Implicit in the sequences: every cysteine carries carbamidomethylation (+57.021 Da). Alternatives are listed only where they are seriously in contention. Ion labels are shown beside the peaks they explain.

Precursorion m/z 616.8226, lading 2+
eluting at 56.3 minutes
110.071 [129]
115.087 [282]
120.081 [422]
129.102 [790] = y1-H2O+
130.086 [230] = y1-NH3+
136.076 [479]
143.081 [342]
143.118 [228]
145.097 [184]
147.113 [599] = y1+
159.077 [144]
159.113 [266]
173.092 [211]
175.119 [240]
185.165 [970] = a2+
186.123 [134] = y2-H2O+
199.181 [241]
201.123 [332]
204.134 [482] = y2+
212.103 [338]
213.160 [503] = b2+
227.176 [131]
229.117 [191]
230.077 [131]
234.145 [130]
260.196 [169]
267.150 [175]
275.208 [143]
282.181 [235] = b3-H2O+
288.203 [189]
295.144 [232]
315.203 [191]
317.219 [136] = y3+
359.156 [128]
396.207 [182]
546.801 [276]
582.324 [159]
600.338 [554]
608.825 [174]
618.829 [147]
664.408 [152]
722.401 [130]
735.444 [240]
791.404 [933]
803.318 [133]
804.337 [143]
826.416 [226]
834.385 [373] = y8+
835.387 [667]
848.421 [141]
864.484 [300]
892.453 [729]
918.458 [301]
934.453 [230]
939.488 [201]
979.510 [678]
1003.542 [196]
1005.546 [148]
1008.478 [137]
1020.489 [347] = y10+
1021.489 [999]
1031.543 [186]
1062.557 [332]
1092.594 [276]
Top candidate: VLSVGDDTEIGK 0.90
Modified residues: none | Error: +0.9 ppm | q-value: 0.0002 | Measured neutral mass: 1231.631 Da

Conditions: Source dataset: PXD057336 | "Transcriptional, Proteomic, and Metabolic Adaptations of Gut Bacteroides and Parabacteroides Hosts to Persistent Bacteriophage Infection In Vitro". The peptides come from proteins digested with trypsin. Instrument: Orbitrap Exploris 480 (fragmentation by HCD).